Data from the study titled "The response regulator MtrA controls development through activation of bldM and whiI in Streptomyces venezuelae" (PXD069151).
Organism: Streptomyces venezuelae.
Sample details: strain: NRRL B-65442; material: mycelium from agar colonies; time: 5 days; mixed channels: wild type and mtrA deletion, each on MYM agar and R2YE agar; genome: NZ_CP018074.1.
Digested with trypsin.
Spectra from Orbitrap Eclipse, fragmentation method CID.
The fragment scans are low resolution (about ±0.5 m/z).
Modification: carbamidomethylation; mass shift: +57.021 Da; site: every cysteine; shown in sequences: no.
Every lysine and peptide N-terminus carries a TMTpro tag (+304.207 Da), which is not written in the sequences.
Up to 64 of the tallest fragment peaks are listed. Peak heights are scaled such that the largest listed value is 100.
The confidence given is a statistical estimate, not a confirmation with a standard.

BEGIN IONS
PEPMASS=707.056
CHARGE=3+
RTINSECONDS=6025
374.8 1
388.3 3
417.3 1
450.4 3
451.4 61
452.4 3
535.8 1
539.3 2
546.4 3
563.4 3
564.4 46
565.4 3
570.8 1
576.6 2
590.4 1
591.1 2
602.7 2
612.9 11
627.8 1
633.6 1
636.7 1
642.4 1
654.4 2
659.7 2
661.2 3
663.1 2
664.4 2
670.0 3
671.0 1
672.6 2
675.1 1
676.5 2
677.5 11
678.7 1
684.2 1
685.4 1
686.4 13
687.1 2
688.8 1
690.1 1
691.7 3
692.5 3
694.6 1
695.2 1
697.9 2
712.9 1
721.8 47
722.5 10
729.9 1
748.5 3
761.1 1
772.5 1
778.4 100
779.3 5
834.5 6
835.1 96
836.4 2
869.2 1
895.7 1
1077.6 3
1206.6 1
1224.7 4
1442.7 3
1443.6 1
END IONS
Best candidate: NEIGDEDFFAILK
Probability correct: 99%
Chemical formula: C85[13C]14H153N17[15N]4O29; Theoretical neutral mass: 2118.1494 Da; Explained intensity: 83%; Cleavages seen: 7 of 12; Protein: Aminopeptidase N (DEJ46_06865, A0A5P2APP7); Species: Streptomyces venezuelae; Measured neutral mass: 2118.146 Da; Order not fixed by the main ion series: N1-I3, G4-D7
Matched peaks: 451.4 is y1; 564.4 is y2; 677.5 is y3; 748.5 is y4; 661.2 is b3; 1077.6 is b7; 1224.7 is b8; 612.9 is b8(2+); 686.4 is b9(2+); 1442.7 is b10; 721.8 is b10(2+); 778.4 is b11(2+); 835.1 is b12(2+); 546.4 is y2-18; 692.5 is y9-18(2+); 452.4 is y1 iso1; 565.4 is y2 iso1; 678.7 is y3 iso1; 1443.6 is b10 iso1